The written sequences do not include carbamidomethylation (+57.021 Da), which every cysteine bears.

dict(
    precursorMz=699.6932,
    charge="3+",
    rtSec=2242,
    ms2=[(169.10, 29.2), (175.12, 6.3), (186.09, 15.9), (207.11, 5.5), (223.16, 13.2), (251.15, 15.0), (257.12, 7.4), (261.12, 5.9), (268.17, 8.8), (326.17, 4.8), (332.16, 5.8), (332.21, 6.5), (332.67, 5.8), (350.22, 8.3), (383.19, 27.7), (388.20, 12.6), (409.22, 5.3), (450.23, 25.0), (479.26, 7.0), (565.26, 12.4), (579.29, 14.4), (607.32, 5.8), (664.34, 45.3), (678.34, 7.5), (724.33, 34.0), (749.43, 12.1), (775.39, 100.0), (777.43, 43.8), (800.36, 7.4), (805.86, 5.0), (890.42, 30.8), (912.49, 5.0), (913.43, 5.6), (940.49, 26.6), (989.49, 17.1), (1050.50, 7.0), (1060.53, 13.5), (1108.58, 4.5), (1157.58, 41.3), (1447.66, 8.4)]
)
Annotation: 775.39 [y7] | 664.34 [b6] | 777.43 [b7] | 1157.58 [y11] | 890.42 [y8] | 169.10 [int. PA] | 383.19 [int. PAVD] | 940.49 [b8] | 450.23 [y4] | 989.49 [y9] | 186.09 [int. QG] | 251.15 [b2] | 579.29 [y11++] | 1060.53 [y10] | 223.16 [a2] | 388.20 [y7++] | 565.26 [y5] | 749.43 [a7] | 268.17 [int. PAV] | 350.22 [b3] | 678.34 [y6] | 479.26 [b4] | 332.21 [b3-H2O] | 175.12 [y1] | 261.12 [int. YP] | 332.16 [int. YPA] | 607.32 [b5] | 332.67 [b6++] | 912.49 [a8] | 326.17 [int. DPL] | 1108.58 [b10]
Candidate sequences:
#1 HIVEQGIYPAVDPLDSTSR, confident, 99%
Modified residues: none; Molecular formula: C92H145N25O31; Error: +1.9 ppm; Bonds covered: 15 of 18; Species: Acetivibrio thermocellus; Order not fixed by the main ion series: H1-I2, S16-S18

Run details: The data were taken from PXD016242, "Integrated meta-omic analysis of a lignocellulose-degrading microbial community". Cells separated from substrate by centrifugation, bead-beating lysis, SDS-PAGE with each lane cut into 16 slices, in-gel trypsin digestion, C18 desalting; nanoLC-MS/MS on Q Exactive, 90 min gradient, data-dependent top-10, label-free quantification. The sample: organism: SEM1b microbial consortium (Ruminiclostridium thermocellum, Coprothermobacter proteolyticus, Methanothermobacter thermautotrophicus and others); material: cells from culture; medium: spruce cellulose medium; time: 23 h. For digestion, trypsin was used. Instrument used: Q Exactive. Fragmentation used: HCD.